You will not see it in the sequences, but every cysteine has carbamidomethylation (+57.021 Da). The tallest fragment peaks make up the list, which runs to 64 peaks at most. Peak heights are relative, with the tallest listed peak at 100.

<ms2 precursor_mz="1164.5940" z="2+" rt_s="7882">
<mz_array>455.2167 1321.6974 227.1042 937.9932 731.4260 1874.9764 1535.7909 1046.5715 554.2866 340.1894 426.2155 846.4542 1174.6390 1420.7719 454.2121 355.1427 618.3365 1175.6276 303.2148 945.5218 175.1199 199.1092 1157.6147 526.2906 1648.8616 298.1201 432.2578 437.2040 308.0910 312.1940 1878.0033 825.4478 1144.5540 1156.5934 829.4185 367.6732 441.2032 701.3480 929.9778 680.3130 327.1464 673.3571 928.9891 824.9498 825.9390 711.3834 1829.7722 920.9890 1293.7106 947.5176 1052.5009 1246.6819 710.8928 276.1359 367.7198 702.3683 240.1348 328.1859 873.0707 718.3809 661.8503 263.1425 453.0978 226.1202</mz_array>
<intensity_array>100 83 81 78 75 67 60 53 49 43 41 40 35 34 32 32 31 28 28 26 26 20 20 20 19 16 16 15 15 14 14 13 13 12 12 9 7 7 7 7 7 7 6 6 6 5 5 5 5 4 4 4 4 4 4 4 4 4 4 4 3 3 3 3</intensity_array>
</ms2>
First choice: (pyro)-QWGVPEIDVFQTVDLWEKR
How sure: high, 99%
Lower-ranked matches: none found
Precursor error: +6.4 ppm
Observed mass: 2327.173 Da
Fragment annotation: internal PEID = 455.2167; y10 = 1321.6974; internal PE = 227.1042; y15 2+ = 937.9932; y5 = 731.4260; y15 = 1874.9764; y12 = 1535.7909; y8 = 1046.5715; internal PEIDV = 554.2866; internal PEI = 340.1894; a4 = 426.2155; y6 = 846.4542; y9 = 1174.6390; y11 = 1420.7719; b4 = 454.2121; b3 = 355.1427; y4 = 618.3365; y2 = 303.2148; y7 = 945.5218; y1 = 175.1199; internal PE-CO = 199.1092; y9-NH3 = 1157.6147; y13 = 1648.8616; b2 = 298.1201; y3 = 432.2578; y6-NH3 = 829.4185; b6 = 680.3130; a3 = 327.1464; y15-H2O 2+ = 928.9891; y13 2+ = 824.9498; y11 2+ = 710.8928; internal FQ = 276.1359; y11-NH3 2+ = 702.3683

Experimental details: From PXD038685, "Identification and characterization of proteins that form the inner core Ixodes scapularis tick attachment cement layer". Organisms in this study: Ixodes scapularis and Oryctolagus cuniculus. Laser-captured cement from skin cryosections extracted in urea buffer, reduced (TCEP), alkylated (iodoacetamide), trypsin-digested in solution; nanoflow reversed-phase C18 LC-MS/MS on Easy NanoLC II with Q Exactive, searched against tick and rabbit proteins. Sample details: extract: urea protein extract, trypsin digest. The digesting enzyme was trypsin. The instrument used was Q Exactive HF.